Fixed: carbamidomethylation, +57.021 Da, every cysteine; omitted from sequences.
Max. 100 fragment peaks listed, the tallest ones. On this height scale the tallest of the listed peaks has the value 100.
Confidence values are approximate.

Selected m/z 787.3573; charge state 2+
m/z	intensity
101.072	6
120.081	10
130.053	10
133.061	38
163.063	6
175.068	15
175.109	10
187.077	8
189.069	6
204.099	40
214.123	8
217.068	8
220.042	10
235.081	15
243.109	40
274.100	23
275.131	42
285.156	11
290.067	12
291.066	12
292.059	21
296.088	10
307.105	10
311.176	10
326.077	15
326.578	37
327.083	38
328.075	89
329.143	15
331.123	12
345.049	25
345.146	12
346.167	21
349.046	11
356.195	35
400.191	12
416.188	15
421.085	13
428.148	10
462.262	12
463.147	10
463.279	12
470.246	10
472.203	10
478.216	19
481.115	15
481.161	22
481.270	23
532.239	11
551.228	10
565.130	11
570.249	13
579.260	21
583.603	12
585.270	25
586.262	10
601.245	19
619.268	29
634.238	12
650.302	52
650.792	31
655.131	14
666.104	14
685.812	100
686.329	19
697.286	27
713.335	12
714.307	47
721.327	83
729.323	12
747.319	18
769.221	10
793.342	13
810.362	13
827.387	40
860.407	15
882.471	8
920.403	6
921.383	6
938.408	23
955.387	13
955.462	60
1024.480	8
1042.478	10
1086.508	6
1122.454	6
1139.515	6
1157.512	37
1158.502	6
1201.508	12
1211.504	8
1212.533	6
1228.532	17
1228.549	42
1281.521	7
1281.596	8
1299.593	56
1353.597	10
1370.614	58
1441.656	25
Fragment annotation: 133.061 y1 +N, 204.099 y2 +A, 275.131 y3 +A, 346.167 y4 +A, 532.239 y6 +DA, 619.268 y7 +S, 747.319 y8 +Q, 860.407 y9 +L, 243.109 b2 +NQ, 356.195 b3 +L, 585.270 b5 +ND, 714.307 b6 +E, 827.387 b7 +L, 955.462 b8 +Q, 1042.478 b9 +S, 1157.512 b10 +D, 1228.549 b11 +A, 1299.593 b12 +A, 1370.614 b13 +A, 1441.656 b14 +A, 329.143 y4-NH3, 729.323 y8-H2O, 1201.508 y12-NH3, 697.286 b6-NH3, 810.362 b7-NH3, 938.408 b8-NH3, 1024.480 b9-H2O, 1139.515 b10-H2O, 1211.504 b11-NH3, 1281.596 b12-H2O, 1353.597 b13-NH3, 285.156 internal AAAA, 331.123 internal QSD, 472.203 internal LNDE, 101.072 imm(Q)
Candidate: NQLNDELQSDAAAAN (0.99)
Mods: none
Theoretical neutral mass: 1572.7016 Da
Error: -1.0 ppm
Share of listed intensity explained: 43%

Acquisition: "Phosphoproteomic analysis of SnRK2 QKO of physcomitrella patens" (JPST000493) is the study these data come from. Conditions of this sample: organism: Physcomitrella patens. Enzymatic digestion was performed using trypsin. Spectrometer: TripleTOF 5600.